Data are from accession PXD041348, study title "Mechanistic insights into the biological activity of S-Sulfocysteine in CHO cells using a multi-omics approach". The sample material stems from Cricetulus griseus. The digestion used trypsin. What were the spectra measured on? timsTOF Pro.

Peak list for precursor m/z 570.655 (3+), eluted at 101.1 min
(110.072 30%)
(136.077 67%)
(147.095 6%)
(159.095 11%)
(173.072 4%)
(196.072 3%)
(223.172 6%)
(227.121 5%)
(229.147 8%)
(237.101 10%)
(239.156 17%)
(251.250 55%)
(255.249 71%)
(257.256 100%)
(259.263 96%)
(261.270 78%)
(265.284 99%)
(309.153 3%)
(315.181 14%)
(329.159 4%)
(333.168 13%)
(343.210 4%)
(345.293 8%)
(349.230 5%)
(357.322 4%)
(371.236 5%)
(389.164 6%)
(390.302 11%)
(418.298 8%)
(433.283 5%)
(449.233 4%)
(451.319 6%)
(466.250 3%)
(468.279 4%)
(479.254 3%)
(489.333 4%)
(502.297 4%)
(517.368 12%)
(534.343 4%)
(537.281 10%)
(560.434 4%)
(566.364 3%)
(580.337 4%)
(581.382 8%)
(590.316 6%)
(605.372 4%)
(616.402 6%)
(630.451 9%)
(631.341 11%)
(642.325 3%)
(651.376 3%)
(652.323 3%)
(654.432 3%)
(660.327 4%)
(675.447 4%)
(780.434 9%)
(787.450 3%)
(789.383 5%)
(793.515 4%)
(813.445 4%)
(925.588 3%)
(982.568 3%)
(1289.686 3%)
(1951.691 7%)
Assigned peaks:
m/z 136.08: Y immonium
m/z 329.16: y3-NH3
m/z 390.30: a1
m/z 418.30: b1
m/z 517.37: b2
m/z 630.45: b3
m/z 789.38: y8
m/z 793.52: b4
Candidates:
  (tmtpro)-LVLYQEAAATNGR (high)
Mods: a TMTpro tag on the N-terminus; Elemental formula: C69[13C]7H125N19[15N]2O23; Explained intensity: 13%; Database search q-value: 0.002; From protein: Nucleoporin NDC1 (Ndc1, A0A8C2N207)